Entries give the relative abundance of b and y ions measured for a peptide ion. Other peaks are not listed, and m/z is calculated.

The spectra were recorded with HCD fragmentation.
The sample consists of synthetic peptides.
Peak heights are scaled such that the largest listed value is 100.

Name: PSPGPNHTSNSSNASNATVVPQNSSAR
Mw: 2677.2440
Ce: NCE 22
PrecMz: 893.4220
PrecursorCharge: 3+
mz: [185.092, 333.188, 380.191, 420.220, 429.725, 529.783, 534.263, 639.279, 662.322, 674.797, 718.313, 759.374, 775.335, 810.854, 858.443, 861.377, 875.401, 910.912, 957.511, 960.446, 989.444, 1058.559, 1129.596, 1163.508, 1243.639, 1247.587, 1330.671, 1348.588, 1435.620, 1919.884]
y: [2, 1, 16, 1, 7, 1, 1, 2, 1, 7, 8, 100, 11, 29, 46, 20, 2, 23, 21, 33, 1, 21, 6, 1, 4, 2, 3, 2, 2, 1]
ion: ["b2+", "y3+", "y7++", "y4+", "y8++", "y10++", "y5+", "b13++", "y6+", "b14++", "b15++", "y7+", "b16++", "b17++", "y8+", "b18++", "b9+", "b19++", "y9+", "b20++", "b10+", "y10+", "y11+", "b12+", "y12+", "y25++", "y13+", "b14+", "b15+", "b20+"]

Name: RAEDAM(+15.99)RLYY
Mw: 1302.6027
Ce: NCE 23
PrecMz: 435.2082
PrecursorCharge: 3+
mz: [182.081, 272.130, 345.145, 357.188, 416.705, 423.698, 472.215, 480.240, 543.252, 561.772, 614.330, 761.365]
y: [37, 1, 6, 1, 1, 13, 13, 37, 5, 100, 4, 4]
ion: ["y1+", "b5++", "y2+", "b3+", "y6++", "b7++", "b4+", "b8++", "b5+", "b9++", "y4+", "y5+"]

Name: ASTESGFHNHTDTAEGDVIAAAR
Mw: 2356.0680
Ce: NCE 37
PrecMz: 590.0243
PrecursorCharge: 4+
mz: [159.076, 175.119, 194.619, 246.156, 251.161, 260.124, 317.193, 388.230, 389.167, 476.199, 501.314, 533.220, 534.728, 585.252, 600.383, 642.766, 680.289, 693.289, 715.410, 728.808, 772.431, 793.329, 817.348, 821.840, 879.354, 901.474, 928.888, 931.390, 1068.449, 1169.497, 1284.524]
y: [4, 19, 1, 6, 3, 1, 27, 100, 2, 1, 44, 1, 1, 1, 5, 5, 2, 6, 1, 4, 3, 4, 2, 2, 16, 1, 1, 1, 2, 1, 2]
ion: ["b2+", "y1+", "y4++", "y2+", "y5++", "b3+", "y3+", "y4+", "b4+", "b5+", "y5+", "b6+", "b10++", "b11++", "y6+", "b12++", "b7+", "b13++", "y7+", "b14++", "y8+", "b15++", "b8+", "b16++", "b17++", "y9+", "b18++", "b9+", "b10+", "b11+", "b12+"]

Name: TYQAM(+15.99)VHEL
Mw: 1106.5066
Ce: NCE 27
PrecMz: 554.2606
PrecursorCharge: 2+
mz: [132.102, 261.145, 265.118, 322.657, 393.177, 398.203, 422.205, 424.192, 464.214, 488.713, 497.272, 503.737, 611.249, 644.307, 710.318, 715.344, 843.403, 847.377, 1006.466]
y: [1, 1, 46, 1, 14, 20, 19, 1, 5, 4, 12, 19, 3, 17, 2, 74, 100, 2, 5]
ion: ["y1+", "y2+", "b2+", "y5++", "b3+", "y3+", "y7++", "b7++", "b4+", "b8++", "y4+", "y8++", "b5+", "y5+", "b6+", "y6+", "y7+", "b7+", "y8+"]

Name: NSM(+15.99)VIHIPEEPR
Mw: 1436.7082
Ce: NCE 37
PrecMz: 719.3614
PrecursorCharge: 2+
mz: [175.119, 202.082, 272.172, 349.118, 401.214, 439.230, 448.186, 495.772, 530.257, 561.270, 627.310, 698.329, 740.394, 811.413, 877.453, 990.537, 1089.605]
y: [12, 9, 73, 31, 11, 6, 18, 2, 1, 2, 100, 12, 36, 4, 67, 30, 12]
ion: ["y1+", "b2+", "y2+", "b3+", "y3+", "y7++", "b4+", "y8++", "y4+", "b5+", "y5+", "b6+", "y6+", "b7+", "y7+", "y8+", "y9+"]

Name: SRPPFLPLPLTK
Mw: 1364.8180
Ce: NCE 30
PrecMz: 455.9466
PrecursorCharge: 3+
mz: [147.113, 219.627, 229.652, 244.140, 248.160, 293.161, 334.721, 341.193, 349.703, 361.245, 391.263, 398.229, 438.246, 454.771, 458.297, 571.381, 585.314, 668.434, 698.398, 781.518, 795.451]
y: [2, 4, 2, 8, 15, 1, 23, 13, 10, 3, 1, 4, 1, 1, 78, 8, 100, 67, 25, 3, 1]
ion: ["y1+", "b4++", "y4++", "b2+", "y2+", "b5++", "y6++", "b3+", "b6++", "y3+", "y7++", "b7++", "b4+", "b8++", "y4+", "y5+", "b5+", "y6+", "b6+", "y7+", "b7+"]

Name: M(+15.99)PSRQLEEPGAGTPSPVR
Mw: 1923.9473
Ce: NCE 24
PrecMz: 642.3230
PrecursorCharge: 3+
mz: [175.119, 245.095, 278.166, 365.189, 371.240, 429.711, 469.756, 494.232, 534.278, 542.758, 555.325, 571.269, 606.788, 616.287, 635.298, 656.373, 685.822, 713.394, 729.371, 784.431, 797.421, 840.937, 841.453, 858.414, 889.463, 938.505, 987.456, 1067.548, 1141.531, 1212.568, 1269.589, 1370.637]
y: [4, 2, 13, 3, 2, 16, 100, 47, 5, 11, 69, 21, 27, 2, 17, 8, 18, 37, 6, 6, 2, 3, 19, 15, 5, 34, 61, 2, 2, 2, 3, 4]
ion: ["y1+", "b2+", "y5++", "b6++", "y3+", "b7++", "y10++", "b8++", "y11++", "b9++", "y5+", "b10++", "b11++", "b5+", "b12++", "y6+", "b13++", "y7+", "b6+", "y8+", "y15++", "y16++", "y9+", "b7+", "y17++", "y10+", "b8+", "y11+", "b10+", "b11+", "b12+", "b13+"]

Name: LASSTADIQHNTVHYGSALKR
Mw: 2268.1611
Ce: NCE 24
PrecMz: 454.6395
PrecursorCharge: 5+
mz: [175.119, 185.128, 272.160, 303.214, 311.175, 316.198, 397.730, 415.895, 461.581, 466.259, 504.267, 531.277, 541.962, 566.317, 574.367, 580.304, 603.983, 623.339, 631.389, 637.666, 646.304, 666.677, 691.868, 695.687, 699.024, 755.897, 794.452, 869.953, 905.471]
y: [7, 56, 4, 1, 3, 1, 9, 2, 14, 19, 9, 11, 11, 2, 2, 37, 65, 6, 6, 100, 4, 60, 6, 14, 5, 3, 5, 2, 1]
ion: ["y1+", "b2+", "b3+", "y2+", "y8+++", "y6++", "y7++", "y11+++", "y12+++", "y8++", "y13+++", "b6+", "y14+++", "y10++", "y5+", "y15+++", "y16+++", "y11++", "y6+", "y17+++", "b7+", "y18+++", "y12++", "y19+++", "b20+++", "y13++", "y7+", "y15++", "y16++"]

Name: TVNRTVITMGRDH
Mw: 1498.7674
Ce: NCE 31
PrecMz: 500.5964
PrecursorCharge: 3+
mz: [156.077, 201.123, 271.104, 286.661, 308.137, 336.195, 358.661, 415.203, 443.261, 484.226, 572.315, 615.267, 650.333, 671.383, 672.856, 699.867, 716.314, 784.468, 829.398, 885.515]
y: [100, 25, 5, 4, 11, 7, 11, 9, 9, 31, 17, 33, 35, 54, 14, 5, 58, 16, 15, 7]
ion: ["y1+", "b2+", "y2+", "b5++", "y5++", "b6++", "y6++", "y7++", "b8++", "y4+", "b5+", "y5+", "y11++", "b6+", "b12++", "y12++", "y6+", "b7+", "y7+", "b8+"]

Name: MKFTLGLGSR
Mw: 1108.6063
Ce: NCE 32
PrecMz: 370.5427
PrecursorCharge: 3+
mz: [175.119, 216.632, 260.143, 262.151, 311.175, 319.172, 407.211, 432.257, 489.278, 508.259, 602.362, 678.364, 703.410]
y: [45, 3, 5, 7, 8, 100, 4, 18, 65, 6, 6, 3, 6]
ion: ["y1+", "y4++", "b2+", "y2+", "b5++", "y3+", "b3+", "y4+", "y5+", "b4+", "y6+", "b6+", "y7+"]